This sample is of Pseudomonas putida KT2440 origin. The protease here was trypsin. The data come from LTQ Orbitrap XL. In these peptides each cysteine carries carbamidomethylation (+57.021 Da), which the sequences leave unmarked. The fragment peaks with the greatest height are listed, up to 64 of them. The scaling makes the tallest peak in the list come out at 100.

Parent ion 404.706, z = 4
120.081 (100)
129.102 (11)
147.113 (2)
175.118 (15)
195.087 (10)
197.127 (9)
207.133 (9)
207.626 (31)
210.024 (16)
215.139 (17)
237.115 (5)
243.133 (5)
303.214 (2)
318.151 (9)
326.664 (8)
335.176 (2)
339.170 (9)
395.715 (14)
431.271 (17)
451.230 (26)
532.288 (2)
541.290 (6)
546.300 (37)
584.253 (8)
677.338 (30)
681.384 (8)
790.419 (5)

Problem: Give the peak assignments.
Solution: 175.118: y1 +R | 303.214: y2 +K | 431.271: y3 +Q | 546.300: y4 +D | 677.338: y5 +M | 339.170: y5 2+ | 790.419: y6 +L | 395.715: y6 2+ | 584.253: b5 | 207.626: y3-NH3 2+ | 451.230: y7-H2O 2+ | 195.087: int GH | 215.139: int LE-CO | 243.133: int LE | 120.081: immonium F

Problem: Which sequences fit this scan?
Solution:
1) FGHNQLELMDQKR [99%]

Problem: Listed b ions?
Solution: b5.